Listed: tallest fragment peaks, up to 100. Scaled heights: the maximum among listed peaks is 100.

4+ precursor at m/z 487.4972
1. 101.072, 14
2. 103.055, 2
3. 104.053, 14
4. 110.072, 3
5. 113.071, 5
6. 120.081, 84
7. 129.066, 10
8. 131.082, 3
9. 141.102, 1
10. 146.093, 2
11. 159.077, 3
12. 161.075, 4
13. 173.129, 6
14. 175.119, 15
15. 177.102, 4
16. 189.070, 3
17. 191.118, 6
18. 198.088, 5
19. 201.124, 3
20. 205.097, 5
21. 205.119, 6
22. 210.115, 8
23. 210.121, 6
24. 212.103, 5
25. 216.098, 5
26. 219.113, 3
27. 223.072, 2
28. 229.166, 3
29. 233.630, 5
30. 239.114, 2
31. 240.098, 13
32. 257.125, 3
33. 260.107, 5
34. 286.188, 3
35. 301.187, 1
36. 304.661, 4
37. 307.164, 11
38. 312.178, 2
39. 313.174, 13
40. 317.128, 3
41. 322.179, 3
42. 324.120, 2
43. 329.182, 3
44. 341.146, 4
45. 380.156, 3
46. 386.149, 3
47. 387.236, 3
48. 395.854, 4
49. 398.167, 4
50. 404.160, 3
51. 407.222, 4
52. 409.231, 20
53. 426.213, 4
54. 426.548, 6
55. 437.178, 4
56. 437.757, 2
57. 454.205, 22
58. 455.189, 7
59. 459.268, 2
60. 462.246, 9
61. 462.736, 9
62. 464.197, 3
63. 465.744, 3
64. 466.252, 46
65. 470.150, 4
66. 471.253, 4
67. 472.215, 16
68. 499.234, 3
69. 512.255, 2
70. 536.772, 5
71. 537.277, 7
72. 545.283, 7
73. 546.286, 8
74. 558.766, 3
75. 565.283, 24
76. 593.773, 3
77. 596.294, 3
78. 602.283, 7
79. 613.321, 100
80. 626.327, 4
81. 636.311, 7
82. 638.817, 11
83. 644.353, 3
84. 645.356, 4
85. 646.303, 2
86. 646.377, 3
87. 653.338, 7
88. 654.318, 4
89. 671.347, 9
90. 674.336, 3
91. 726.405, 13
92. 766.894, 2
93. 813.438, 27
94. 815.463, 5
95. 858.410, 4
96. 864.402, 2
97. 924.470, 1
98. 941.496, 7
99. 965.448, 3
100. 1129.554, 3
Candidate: [Acetyl]-WSRKAFGMQSIFGPHR
Confidence: 0.90
Competing matches: none
Mods: acetylation on the N-terminus; Chemical formula: C89H131N27O21S; Mass error: -7.0 ppm; Cleavages seen: 12 of 15; Organism: Homo sapiens
Peak identities: 101.072 = immonium Q | 104.053 = immonium M | 110.072 = immonium H | 120.081 = immonium F | 161.075 = int(GM-28) | 173.129 = int(SI-28) | 175.119 = y1 | 177.102 = int(FG-28) | 189.070 = int(GM) | 191.118 = int(AF-28) | 198.088 = int(QS-18) | 201.124 = int(SI) | 205.097 = int(FG) | 205.119 = y3^2 | 216.098 = int(QS) | 219.113 = int(AF) | 233.630 = y4^2 | 260.107 = int(MQ) | 307.164 = y5^2 | 312.178 = y2 | 317.128 = int(GMQ) | 329.182 = int(QSI) | 404.160 = int(GMQS) | 407.222 = y7^2 | 409.231 = y3 | 426.213 = y11^3 | 426.548 = y11^3 13C | 462.246 = y8-18^2 | 462.736 = y8-17^2 | 464.197 = int(FGMQ) | 466.252 = y4 | 471.253 = y8^2 | 536.772 = y9^2 | 565.283 = y10^2 | 596.294 = y5-17 | 613.321 = y5 | 638.817 = y11^2 | 674.336 = y12^2 | 726.405 = y6 | 813.438 = y7 | 924.470 = y8-17 | 941.496 = y8 | 1129.554 = y10

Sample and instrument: Sampled organism(s): Homo sapiens. The sample: strain: U2OS; material: cells; method: Q Exactive HF; fraction: F6. MS/MS fragmentation: HCD.